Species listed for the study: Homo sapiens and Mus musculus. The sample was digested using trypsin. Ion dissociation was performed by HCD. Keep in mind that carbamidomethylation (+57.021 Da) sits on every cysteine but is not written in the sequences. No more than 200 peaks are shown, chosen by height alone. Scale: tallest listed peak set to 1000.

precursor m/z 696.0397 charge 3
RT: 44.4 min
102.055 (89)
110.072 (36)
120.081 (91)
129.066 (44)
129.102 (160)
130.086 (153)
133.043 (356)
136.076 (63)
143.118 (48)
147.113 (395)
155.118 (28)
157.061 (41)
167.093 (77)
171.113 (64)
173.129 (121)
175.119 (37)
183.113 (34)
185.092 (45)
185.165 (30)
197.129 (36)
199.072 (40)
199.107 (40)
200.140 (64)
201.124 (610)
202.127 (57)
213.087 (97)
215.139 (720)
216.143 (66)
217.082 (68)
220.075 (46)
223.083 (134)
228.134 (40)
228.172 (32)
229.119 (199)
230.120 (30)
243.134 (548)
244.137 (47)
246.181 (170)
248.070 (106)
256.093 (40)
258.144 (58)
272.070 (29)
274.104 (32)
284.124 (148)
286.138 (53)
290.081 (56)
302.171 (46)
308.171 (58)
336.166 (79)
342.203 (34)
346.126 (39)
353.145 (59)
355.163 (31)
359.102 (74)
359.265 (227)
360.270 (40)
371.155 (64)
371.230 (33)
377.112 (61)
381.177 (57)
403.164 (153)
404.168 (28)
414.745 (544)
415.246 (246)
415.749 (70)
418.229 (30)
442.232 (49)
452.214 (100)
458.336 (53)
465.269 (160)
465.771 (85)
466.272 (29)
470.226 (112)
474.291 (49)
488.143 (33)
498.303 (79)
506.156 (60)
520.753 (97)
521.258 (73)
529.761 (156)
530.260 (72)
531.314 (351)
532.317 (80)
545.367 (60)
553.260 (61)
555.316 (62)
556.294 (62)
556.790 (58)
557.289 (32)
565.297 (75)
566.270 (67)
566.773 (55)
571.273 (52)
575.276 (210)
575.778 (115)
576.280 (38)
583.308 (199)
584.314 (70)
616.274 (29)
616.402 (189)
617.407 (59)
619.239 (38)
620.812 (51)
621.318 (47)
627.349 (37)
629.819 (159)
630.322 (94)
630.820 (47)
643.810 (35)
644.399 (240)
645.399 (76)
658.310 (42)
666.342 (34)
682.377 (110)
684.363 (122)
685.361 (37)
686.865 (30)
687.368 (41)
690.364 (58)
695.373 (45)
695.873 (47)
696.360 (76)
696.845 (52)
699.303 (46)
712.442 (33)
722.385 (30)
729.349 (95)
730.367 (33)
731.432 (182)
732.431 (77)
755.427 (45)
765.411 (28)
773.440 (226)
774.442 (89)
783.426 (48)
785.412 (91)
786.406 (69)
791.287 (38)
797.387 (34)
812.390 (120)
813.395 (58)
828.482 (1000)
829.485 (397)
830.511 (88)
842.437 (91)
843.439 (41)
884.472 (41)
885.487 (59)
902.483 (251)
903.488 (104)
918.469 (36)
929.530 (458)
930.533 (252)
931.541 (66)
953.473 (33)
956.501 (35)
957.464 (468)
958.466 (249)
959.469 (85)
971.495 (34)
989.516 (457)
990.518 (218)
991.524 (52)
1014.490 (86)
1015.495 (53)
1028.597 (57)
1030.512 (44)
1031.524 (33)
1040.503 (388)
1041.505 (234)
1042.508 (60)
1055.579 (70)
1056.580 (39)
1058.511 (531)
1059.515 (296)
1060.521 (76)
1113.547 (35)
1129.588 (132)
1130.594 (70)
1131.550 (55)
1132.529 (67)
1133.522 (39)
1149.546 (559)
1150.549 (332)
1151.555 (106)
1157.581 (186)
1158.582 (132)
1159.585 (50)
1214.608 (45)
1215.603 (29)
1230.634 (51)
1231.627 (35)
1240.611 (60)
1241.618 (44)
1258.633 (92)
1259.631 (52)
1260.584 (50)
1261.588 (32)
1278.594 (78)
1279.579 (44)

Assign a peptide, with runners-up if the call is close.
DIIREGTGDTVTPDASVLVK
Estimated confidence: very strong, 99%

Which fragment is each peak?
147.113 -> y1 | 246.181 -> y2 | 359.265 -> y3 | 458.336 -> y4 | 545.367 -> y5 | 616.402 -> y6 | 731.432 -> y7 | 828.482 -> y8 | 414.745 -> y8++ | 929.530 -> y9 | 465.269 -> y9++ | 1028.597 -> y10 | 229.119 -> b2 | 342.203 -> b3 | 498.303 -> b4 | 627.349 -> b5 | 684.363 -> b6 | 785.412 -> b7 | 842.437 -> b8 | 957.464 -> b9 | 1058.511 -> b10 | 529.761 -> b10++ | 1157.581 -> b11 | 1258.633 -> b12 | 629.819 -> b12++ | 129.102 -> y1-H2O | 130.086 -> y1-NH3 | 228.172 -> y2-H2O | 470.226 -> b9-H2O++ | 1040.503 -> b10-H2O | 520.753 -> b10-H2O++ | 1240.611 -> b12-H2O | 620.812 -> b12-H2O++ | 201.124 -> a2 | 1030.512 -> a10 | 1129.588 -> a11 | 1230.634 -> a12 | 690.364 -> parent-NH3+++ | 171.113 -> int. TP-CO | 185.092 -> int. PD-CO | 199.072 -> int. DT-H2O | 199.107 -> int. TP | 213.087 -> int. PD | 217.082 -> int. DT | 256.093 -> int. TGD-H2O | 258.144 -> int. ASV | 274.104 -> int. TGD | 284.124 -> int. PDA | 302.171 -> int. TVT | 371.155 -> int. PDAS | 371.230 -> int. ASVL | 583.308 -> int. PDASVL | 102.055 -> E immonium | 202.127 -> a2 isotope | 230.120 -> b2 isotope | 360.270 -> y3 isotope | 415.246 -> y8++ isotope | 415.749 -> y8++ 2nd isotope | 465.771 -> y9++ isotope | 466.272 -> y9++ 2nd isotope | 521.258 -> b10-H2O++ isotope | 530.260 -> b10++ isotope | 584.314 -> int. PDASVL isotope | 617.407 -> y6 isotope | 621.318 -> b12-H2O++ isotope | 630.322 -> b12++ isotope | 630.820 -> b12++ 2nd isotope | 685.361 -> b6 isotope | 732.431 -> y7 isotope | 829.485 -> y8 isotope | 843.439 -> b8 isotope | 930.533 -> y9 isotope | 931.541 -> y9 2nd isotope | 958.466 -> b9 isotope | 959.469 -> b9 2nd isotope | 1031.524 -> a10 isotope | 1041.505 -> b10-H2O isotope | 1042.508 -> b10-H2O 2nd isotope | 1059.515 -> b10 isotope | 1060.521 -> b10 2nd isotope | 1130.594 -> a11 isotope | 1158.582 -> b11 isotope | 1159.585 -> b11 2nd isotope | 1231.627 -> a12 isotope | 1241.618 -> b12-H2O isotope | 1259.631 -> b12 isotope

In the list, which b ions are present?
b2, b3, b4, b5, b6, b7, b8, b9, b10, b11 and b12.